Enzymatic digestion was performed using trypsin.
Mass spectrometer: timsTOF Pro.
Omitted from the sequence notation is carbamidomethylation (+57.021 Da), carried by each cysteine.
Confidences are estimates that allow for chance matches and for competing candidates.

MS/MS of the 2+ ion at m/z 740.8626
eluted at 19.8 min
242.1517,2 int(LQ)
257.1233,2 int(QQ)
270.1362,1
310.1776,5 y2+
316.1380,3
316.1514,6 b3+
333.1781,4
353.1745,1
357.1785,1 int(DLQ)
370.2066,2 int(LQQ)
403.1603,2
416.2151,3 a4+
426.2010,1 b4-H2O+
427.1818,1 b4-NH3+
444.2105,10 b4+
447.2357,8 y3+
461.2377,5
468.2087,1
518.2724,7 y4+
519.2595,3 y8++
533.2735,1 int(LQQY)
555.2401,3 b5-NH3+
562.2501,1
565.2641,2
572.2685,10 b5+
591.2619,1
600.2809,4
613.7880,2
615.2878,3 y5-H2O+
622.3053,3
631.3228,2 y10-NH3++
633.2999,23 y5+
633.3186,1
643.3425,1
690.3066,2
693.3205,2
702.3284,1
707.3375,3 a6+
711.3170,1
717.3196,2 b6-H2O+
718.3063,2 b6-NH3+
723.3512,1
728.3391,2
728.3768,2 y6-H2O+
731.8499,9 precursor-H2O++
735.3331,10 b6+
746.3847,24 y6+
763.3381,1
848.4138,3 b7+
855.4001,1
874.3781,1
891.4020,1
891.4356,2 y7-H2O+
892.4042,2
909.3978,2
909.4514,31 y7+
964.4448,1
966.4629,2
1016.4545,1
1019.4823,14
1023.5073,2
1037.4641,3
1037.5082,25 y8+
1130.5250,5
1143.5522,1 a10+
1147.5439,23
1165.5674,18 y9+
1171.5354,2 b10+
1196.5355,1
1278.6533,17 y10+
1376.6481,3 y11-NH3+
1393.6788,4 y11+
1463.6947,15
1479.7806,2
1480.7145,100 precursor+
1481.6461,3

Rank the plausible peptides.
1) SDLQQYIDAHYK | 0.99